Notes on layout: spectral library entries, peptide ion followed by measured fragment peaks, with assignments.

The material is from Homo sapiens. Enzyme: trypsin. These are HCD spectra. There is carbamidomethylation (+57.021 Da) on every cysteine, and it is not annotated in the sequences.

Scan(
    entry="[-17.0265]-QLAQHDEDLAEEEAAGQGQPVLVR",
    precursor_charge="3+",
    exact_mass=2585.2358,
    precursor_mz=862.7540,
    peaks=[(101.071, 20, "immonium Q"), (102.055, 27, "immonium E"), (110.072, 13, "immonium H"), (120.081, 15), (129.066, 17, "internal-AG"), (136.076, 11), (146.092, 11), (147.113, 8), (157.134, 8, "internal-LA-CO"), (175.119, 40, "y1"), (178.053, 10), (183.149, 9), (185.129, 13, "internal-LA"), (186.087, 10, "internal-GQ"), (187.144, 10), (200.139, 20), (201.087, 30, "internal-AE"), (207.113, 8, "b2-H2O"), (211.144, 8), (228.134, 11), (239.114, 14), (240.098, 28), (241.082, 15, "internal-EE-H2O"), (257.124, 34, "internal-AGQ"), (259.092, 41, "internal-EE"), (274.187, 23, "y2"), (294.181, 7), (304.297, 10), (310.212, 7, "internal-PVL"), (330.129, 21, "internal-AEE"), (341.146, 13), (341.219, 8), (387.272, 25, "y3"), (388.135, 9, "internal-EEE"), (398.167, 13), (455.189, 8), (459.172, 14, "internal-AEEE"), (500.234, 10), (517.233, 10, "b9++"), (539.310, 5), (552.752, 27, "b10++"), (571.276, 11), (583.393, 100, "y5"), (617.273, 21, "b11++"), (681.794, 17, "b12++"), (707.862, 7), (711.450, 13, "y6"), (746.315, 12, "b13++"), (768.473, 82, "y7"), (781.831, 13, "b14++"), (787.929, 8), (796.428, 11), (797.435, 12), (805.346, 9, "b7"), (818.401, 9), (818.902, 11), (826.915, 42), (827.412, 70), (835.921, 23), (857.080, 12, "precursor-NH3+++"), (871.436, 10), (871.942, 15), (896.533, 24, "y8"), (920.377, 20, "b8"), (933.968, 13), (936.520, 10, "y9-NH3"), (938.401, 9, "b18++"), (947.482, 10), (947.987, 15), (953.553, 95, "y9"), (956.490, 10), (963.526, 7), (1005.570, 5), (1009.024, 8), (1012.504, 8), (1024.590, 33, "y10"), (1031.006, 8), (1033.459, 69, "b9"), (1076.610, 18), (1089.502, 9), (1093.633, 10), (1095.629, 16, "y11"), (1104.495, 71, "b10"), (1124.059, 44), (1141.550, 14), (1180.606, 30), (1186.105, 9), (1189.693, 9), (1198.569, 17), (1200.571, 5), (1215.593, 9), (1233.538, 49, "b11"), (1313.664, 7), (1362.579, 22, "b12"), (1491.625, 14, "b13"), (1562.654, 12, "b14"), (1633.686, 10, "b15"), (1634.691, 12, "b15 M+1"), (1653.802, 11), (1654.811, 12)]
)
Certainty: 0.99

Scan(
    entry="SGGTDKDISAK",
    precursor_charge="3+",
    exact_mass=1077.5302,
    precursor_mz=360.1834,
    peaks=[(113.071, 4), (115.051, 7, "internal-GG"), (117.066, 46, "a2"), (129.103, 67, "y1-H2O"), (130.087, 36, "y1-NH3"), (131.082, 11, "internal-GT-CO"), (141.066, 4, "internal-GT-H2O"), (145.061, 40, "b2"), (147.113, 67, "y1"), (159.077, 9, "internal-GT"), (170.093, 6), (175.119, 5), (184.073, 3, "b3-H2O"), (185.165, 6), (188.102, 3), (189.087, 4, "internal-TD-CO"), (198.088, 5, "internal-GGT-H2O"), (199.108, 3), (200.140, 7, "y2-H2O"), (201.124, 10, "y2-NH3"), (202.083, 4, "b3"), (213.160, 4), (216.098, 8, "internal-GGT"), (217.083, 4, "internal-TD"), (218.150, 31, "y2"), (226.119, 7), (229.119, 6, "internal-DI"), (244.130, 10, "internal-DK"), (256.094, 5), (287.175, 3, "y3-H2O"), (305.183, 48, "y3"), (313.117, 3), (322.685, 4, "y6-NH3++"), (331.126, 3, "internal-GGTD"), (331.201, 6, "y6++"), (333.497, 3), (364.686, 3), (373.690, 4), (380.201, 3, "y7-NH3++"), (384.190, 3), (388.713, 15, "y7++"), (412.206, 3), (418.267, 20, "y4"), (430.234, 8, "y8-H2O++"), (439.236, 27, "y8++"), (441.217, 3), (449.736, 3), (458.742, 20, "y9-H2O++"), (460.208, 3, "internal-TDKD"), (467.747, 61, "y9++"), (472.241, 3, "internal-DKDI"), (478.246, 5), (487.252, 34, "y10-H2O++"), (496.257, 100, "y10++"), (499.218, 4), (515.287, 4, "y5-H2O"), (517.228, 12), (533.294, 30, "y5"), (556.240, 6), (574.247, 15), (602.313, 4), (630.318, 5), (635.796, 3), (643.282, 3), (659.340, 5), (661.284, 12, "b7"), (661.394, 20, "y6"), (670.739, 3), (687.335, 8), (689.585, 3), (699.330, 3), (699.627, 4), (717.353, 5), (748.976, 3), (756.353, 7, "b8-H2O"), (756.818, 4), (774.362, 8, "b8"), (776.416, 26, "y7"), (788.400, 3), (794.620, 3), (809.163, 6), (809.400, 3), (810.106, 3), (821.020, 3), (822.402, 3), (827.404, 5), (840.359, 3), (842.782, 4), (845.413, 6), (851.320, 3), (855.080, 5), (873.031, 3), (877.482, 4), (892.396, 4), (901.216, 4), (928.250, 3), (944.706, 3), (1003.089, 4), (1011.212, 3), (1046.072, 4)]
)
Certainty: 0.99

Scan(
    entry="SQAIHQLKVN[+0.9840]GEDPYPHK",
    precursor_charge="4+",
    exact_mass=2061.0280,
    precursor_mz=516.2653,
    peaks=[(101.071, 9, "immonium Q"), (102.055, 11, "immonium E"), (105.066, 63), (110.071, 48, "immonium H"), (116.071, 10), (120.081, 9), (129.065, 5), (129.102, 100, "y1-H2O"), (130.086, 22, "y1-NH3"), (136.075, 37, "immonium Y"), (147.112, 29, "y1"), (157.133, 23), (159.112, 6), (164.033, 5), (166.061, 13), (175.119, 7), (181.060, 22), (185.128, 10), (185.164, 5), (187.071, 6), (187.144, 8), (189.123, 12), (197.128, 5), (199.071, 11, "b2-NH3"), (207.124, 10), (216.097, 55, "b2"), (233.128, 29), (235.119, 45), (242.186, 5), (244.164, 6), (251.149, 7), (253.129, 11), (258.143, 6), (261.122, 10), (266.128, 9), (266.161, 15, "y2-H2O"), (284.171, 22, "y2"), (287.135, 25, "b3"), (302.097, 9, "internal-N[+0.9840]GE"), (312.168, 11), (321.173, 41, "y5++"), (322.187, 11, "internal-AIH"), (327.693, 14), (343.186, 5), (361.202, 11), (363.212, 20, "y3-H2O"), (378.685, 5, "y6++"), (379.203, 5), (381.223, 85, "y3"), (386.232, 6), (417.125, 10, "internal-N[+0.9840]GED"), (446.269, 5), (450.242, 7, "internal-QAIH"), (453.267, 7), (453.761, 5, "b8++"), (509.279, 5, "a5"), (510.643, 15), (511.748, 14), (513.246, 6), (518.315, 6), (537.278, 6, "b5"), (539.802, 8), (544.288, 11, "y4"), (554.944, 15, "y14+++"), (563.327, 5), (567.855, 8), (577.309, 5), (599.375, 7), (603.808, 14), (616.312, 5, "y16+++"), (623.324, 5), (641.339, 46, "y5"), (644.295, 12), (653.313, 14), (653.824, 10), (654.373, 7), (659.322, 6), (665.333, 6, "b6"), (684.830, 7), (685.344, 6), (702.342, 5, "b13-H2O++"), (702.842, 6, "b13-NH3++"), (711.353, 36, "b13++"), (717.359, 10), (721.385, 6), (746.373, 5), (756.359, 5, "y6"), (757.369, 7), (770.450, 6), (771.463, 9), (778.423, 10, "b7"), (832.428, 5), (841.496, 10), (842.500, 28), (843.489, 6), (876.446, 5), (885.417, 6, "y7"), (942.426, 15, "y8"), (1022.485, 9), (1057.441, 6, "y9")]
)
Certainty: 0.99

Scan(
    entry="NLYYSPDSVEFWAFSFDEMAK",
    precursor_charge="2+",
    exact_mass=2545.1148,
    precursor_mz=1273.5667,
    peaks=[(120.081, 4, "immonium F"), (129.103, 6, "y1-H2O"), (136.076, 57, "immonium Y"), (147.114, 5, "y1"), (155.119, 2), (183.113, 4), (200.140, 38, "a2"), (213.087, 5, "internal-PD"), (218.151, 5, "y2"), (226.181, 10), (228.135, 45, "b2"), (244.191, 3), (251.104, 6, "internal-YS"), (270.145, 3), (277.156, 4, "internal-LY"), (282.108, 5, "internal-SPD-H2O"), (299.140, 10, "internal-YY-CO"), (300.118, 9, "internal-SPD"), (315.167, 4), (327.135, 11, "internal-YY"), (332.163, 5, "y3-NH3"), (346.176, 4), (349.192, 8, "y3"), (363.205, 5, "a3"), (369.141, 3), (371.194, 3), (373.188, 7, "b3-H2O"), (374.172, 5, "b3-NH3"), (381.178, 6), (387.152, 2, "internal-SPDS"), (391.199, 100, "b3"), (392.150, 2), (396.155, 4, "internal-YYS-H2O"), (399.188, 3, "internal-PDSV"), (414.166, 13, "internal-YYS"), (433.214, 7), (450.243, 2), (460.218, 6), (468.214, 5), (478.234, 17, "y4"), (509.241, 2), (526.266, 2, "a4"), (528.231, 8, "internal-PDSVE"), (534.232, 2), (537.236, 3, "b4-NH3"), (554.263, 11, "b4"), (555.258, 6), (593.263, 14, "y5"), (596.273, 7), (597.261, 4), (606.260, 3), (613.295, 6), (615.263, 5), (623.285, 4, "b5-H2O"), (624.269, 7, "b5-NH3"), (631.282, 2), (641.295, 12, "b5"), (649.285, 4), (675.298, 8, "internal-PDSVEF"), (731.862, 3), (740.330, 11, "y6"), (744.320, 3), (762.332, 4), (805.398, 2), (827.362, 31, "y7"), (833.389, 2), (861.381, 5), (925.402, 3), (932.410, 5), (948.431, 3), (949.138, 5), (949.461, 3), (953.424, 7, "y16++"), (953.922, 9, "y16++ M+1"), (974.429, 32, "y8"), (988.438, 2), (996.941, 4, "y17++"), (1021.462, 3, "b9-H2O"), (1039.471, 3, "b9"), (1045.469, 38, "y9"), (1079.488, 2), (1160.511, 3), (1166.538, 4), (1231.549, 31, "y10"), (1245.980, 3), (1378.617, 21, "y11"), (1428.627, 3), (1490.685, 3), (1507.663, 27, "y12"), (1606.724, 5, "y13"), (1607.747, 6), (1693.770, 7, "y14"), (1808.777, 5, "y15"), (1809.814, 4), (1888.849, 3), (1905.850, 41, "y16"), (1908.780, 4), (1992.877, 17, "y17"), (2155.954, 8, "y18"), (2156.946, 13, "y18 M+1")]
)
Certainty: 0.99